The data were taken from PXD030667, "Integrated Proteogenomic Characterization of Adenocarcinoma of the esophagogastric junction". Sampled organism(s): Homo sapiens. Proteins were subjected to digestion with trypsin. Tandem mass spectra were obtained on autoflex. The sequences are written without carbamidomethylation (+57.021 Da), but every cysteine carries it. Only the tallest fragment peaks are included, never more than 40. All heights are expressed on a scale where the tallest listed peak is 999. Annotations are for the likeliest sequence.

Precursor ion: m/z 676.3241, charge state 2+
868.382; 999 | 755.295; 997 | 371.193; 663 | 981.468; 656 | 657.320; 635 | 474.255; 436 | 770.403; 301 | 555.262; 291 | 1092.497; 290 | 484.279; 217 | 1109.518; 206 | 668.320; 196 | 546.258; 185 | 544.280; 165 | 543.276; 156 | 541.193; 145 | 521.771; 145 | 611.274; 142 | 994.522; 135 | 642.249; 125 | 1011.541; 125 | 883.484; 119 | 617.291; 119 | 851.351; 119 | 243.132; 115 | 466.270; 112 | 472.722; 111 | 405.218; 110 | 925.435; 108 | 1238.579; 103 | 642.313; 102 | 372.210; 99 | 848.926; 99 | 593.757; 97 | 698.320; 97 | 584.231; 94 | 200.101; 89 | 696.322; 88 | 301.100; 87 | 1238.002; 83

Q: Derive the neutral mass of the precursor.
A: Computed: 1350.634 Da. Method: (m/z − 1.00728) × 2.

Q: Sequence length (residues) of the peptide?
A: 11 residues.

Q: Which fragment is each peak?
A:
474.255: y4
755.295: y6 +NS[Phospho]
868.382: y7 +L
981.468: y8 +L
1109.518: y9 +Q
555.262: y9^2
1238.579: y10 +E
243.132: b2 +LE
371.193: b3 +Q
484.279: b4 +L
543.276: y5-H3PO4
657.320: y6-H3PO4
770.403: y7-H3PO4
851.351: y7-NH3
883.484: y8-H3PO4
1011.541: y9-H3PO4
1092.497: y9-NH3
546.258: y9-H2O^2
611.274: y10-NH3^2
466.270: b4-H2O

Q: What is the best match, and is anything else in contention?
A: LEQLLNS[Phospho]PETK, 0.99

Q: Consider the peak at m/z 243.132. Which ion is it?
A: The identity of the m/z 243.132 peak is b2: the first 2 residues (LE), charge 1+.

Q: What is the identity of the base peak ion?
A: At m/z 868.382 the ion is y7, which denotes the last 7 residues (LNSPETK), charge 1+.